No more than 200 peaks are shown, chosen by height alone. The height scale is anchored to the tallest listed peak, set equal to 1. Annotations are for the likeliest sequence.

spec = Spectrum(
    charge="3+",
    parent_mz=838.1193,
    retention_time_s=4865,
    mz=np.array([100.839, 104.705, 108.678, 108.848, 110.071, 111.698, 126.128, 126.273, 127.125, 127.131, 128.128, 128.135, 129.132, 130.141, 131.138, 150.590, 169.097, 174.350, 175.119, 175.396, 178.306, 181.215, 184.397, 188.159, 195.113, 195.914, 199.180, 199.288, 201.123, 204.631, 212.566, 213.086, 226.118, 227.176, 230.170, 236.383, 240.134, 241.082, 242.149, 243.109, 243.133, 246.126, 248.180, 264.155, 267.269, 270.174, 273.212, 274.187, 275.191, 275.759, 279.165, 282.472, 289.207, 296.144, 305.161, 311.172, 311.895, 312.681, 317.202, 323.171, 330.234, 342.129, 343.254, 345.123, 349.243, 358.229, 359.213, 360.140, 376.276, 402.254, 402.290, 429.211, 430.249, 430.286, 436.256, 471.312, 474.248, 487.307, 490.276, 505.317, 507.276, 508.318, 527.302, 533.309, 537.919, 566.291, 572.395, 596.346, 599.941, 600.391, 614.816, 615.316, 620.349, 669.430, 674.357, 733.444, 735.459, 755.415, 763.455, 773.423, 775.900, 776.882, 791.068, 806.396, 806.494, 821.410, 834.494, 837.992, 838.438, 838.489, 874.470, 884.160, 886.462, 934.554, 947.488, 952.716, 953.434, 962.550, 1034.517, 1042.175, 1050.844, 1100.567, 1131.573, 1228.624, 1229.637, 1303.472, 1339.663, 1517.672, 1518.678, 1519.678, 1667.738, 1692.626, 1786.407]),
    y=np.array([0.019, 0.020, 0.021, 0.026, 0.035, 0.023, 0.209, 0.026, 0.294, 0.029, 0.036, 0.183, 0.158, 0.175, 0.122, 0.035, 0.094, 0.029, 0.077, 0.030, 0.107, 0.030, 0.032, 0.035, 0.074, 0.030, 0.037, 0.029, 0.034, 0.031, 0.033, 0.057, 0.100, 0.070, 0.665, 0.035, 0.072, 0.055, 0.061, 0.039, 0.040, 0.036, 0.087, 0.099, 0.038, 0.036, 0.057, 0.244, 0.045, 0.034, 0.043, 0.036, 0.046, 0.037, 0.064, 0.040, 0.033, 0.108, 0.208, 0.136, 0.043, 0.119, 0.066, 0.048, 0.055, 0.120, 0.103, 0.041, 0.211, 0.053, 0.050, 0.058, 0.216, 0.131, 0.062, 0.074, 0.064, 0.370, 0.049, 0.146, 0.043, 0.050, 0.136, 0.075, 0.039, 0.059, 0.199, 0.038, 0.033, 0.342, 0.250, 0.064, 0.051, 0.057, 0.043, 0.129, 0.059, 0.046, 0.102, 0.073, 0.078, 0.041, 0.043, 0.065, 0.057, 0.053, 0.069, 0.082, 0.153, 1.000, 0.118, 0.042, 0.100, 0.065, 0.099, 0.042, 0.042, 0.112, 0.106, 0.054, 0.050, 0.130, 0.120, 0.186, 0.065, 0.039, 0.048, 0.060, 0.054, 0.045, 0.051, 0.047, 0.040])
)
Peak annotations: y_1 +K(+229.16) (376.276) | y_2 +E (505.317) | y_3 +D (620.349) | y_6 +PTE (947.488) | y_6^2 (474.248) | y_7 +S (1034.517) | y_8 +P (1131.573) | y_8^2 (566.291) | y_9 +P (1228.624) | y_9^2 (614.816) | y_12^2 +PPQ (775.900) | b_1 +(+229.16)-E (359.213) | b_2 +A (430.249) | b_3 +P (527.302) | b_6 +PPL (834.494) | b_7 +Q (962.550) | y_2-H2O (487.307) | y_10-NH3 (1339.663) | a_2 (402.254) | a_6 (806.494) | a_7 (934.554) | int. QPP (323.171) | int. PPLQ (436.256) | int. PPPLQ (533.309) | whole tag (230.170) | tag reporter (126.128) | tag reporter (127.125) | tag reporter (127.131) | tag reporter (128.128) | tag reporter (128.135) | tag reporter (129.132) | tag reporter (130.141) | tag reporter (131.138) | y_9^2 iso1 (615.316) | y_9 iso1 (1229.637)
Leading candidate: (+229.16)-EAPPPLQPPQPPSPTEDEK(+229.16) (prob. 99%)
Formula: C107[13C]8H180N24[15N]2O36
Error: +3.9 ppm
Explained intensity: 40%
Protein match: Glucosidase 2 subunit beta (Prkcsh, O08795)
Observed mass: 2511.336 Da
Order not fixed by the main ion series: P4-L6, P8-Q10, P14-E16

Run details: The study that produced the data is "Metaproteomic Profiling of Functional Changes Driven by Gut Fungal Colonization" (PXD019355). Sample from Mus musculus. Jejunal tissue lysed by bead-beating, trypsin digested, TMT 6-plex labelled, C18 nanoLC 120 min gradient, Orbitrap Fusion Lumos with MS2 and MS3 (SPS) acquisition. Conditions of this sample: material: jejunal tissue. The peptides come from proteins digested with trypsin. Acquisition: HCD on Orbitrap Fusion Lumos.